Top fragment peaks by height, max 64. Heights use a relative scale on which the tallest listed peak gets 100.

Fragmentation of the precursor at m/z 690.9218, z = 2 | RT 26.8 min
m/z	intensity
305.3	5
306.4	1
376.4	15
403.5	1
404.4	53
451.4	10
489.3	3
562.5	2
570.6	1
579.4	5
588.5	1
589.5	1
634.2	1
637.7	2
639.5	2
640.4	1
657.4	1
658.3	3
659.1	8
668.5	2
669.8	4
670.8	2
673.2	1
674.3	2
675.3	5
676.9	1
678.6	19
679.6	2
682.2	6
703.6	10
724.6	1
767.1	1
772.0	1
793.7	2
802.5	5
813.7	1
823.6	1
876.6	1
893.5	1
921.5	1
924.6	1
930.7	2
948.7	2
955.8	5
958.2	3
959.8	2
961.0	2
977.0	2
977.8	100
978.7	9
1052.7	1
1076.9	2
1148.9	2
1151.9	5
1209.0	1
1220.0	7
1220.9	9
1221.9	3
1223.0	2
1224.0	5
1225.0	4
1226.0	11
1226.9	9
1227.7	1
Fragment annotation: y1 +K(tmtpro) (451.4) | y2 +Q (579.4) | y3 +V (678.6) | y6 +PSD (977.8) | y6(2+) (489.3) | b1 +(tmtpro)-V (404.4) | b4 +PSD (703.6) | b5 +V (802.5) | b6 +Q (930.7) | a1 (376.4) | parent-18(2+) (682.2) | y3 M+1 (679.6) | y6 M+1 (978.7)
Possible peptides: {"(tmtpro)-VPSDVQK(tmtpro)": "95%"}
Mods: a TMTpro tag on the N-terminus and a TMTpro tag on K7
Elemental formula: C49[13C]14H107N11[15N]4O18
Monoisotopic mass: 1379.8270 Da
Precursor mass error: +1.5 ppm
Bonds covered: 4 of 6
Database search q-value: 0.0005
Taxon: Homo sapiens
Observed mass: 1379.829 Da

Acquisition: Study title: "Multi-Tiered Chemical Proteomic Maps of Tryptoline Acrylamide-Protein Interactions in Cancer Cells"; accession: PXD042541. This sample is of Homo sapiens origin. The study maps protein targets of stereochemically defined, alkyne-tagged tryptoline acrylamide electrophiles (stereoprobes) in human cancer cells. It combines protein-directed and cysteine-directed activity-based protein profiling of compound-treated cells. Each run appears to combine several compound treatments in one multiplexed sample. Sample details: strain: Ramos; material: cells. Proteins were proteolysed with trypsin. The data were collected using CID fragmentation. Low-resolution MS/MS; allow 0.5 m/z on fragment masses.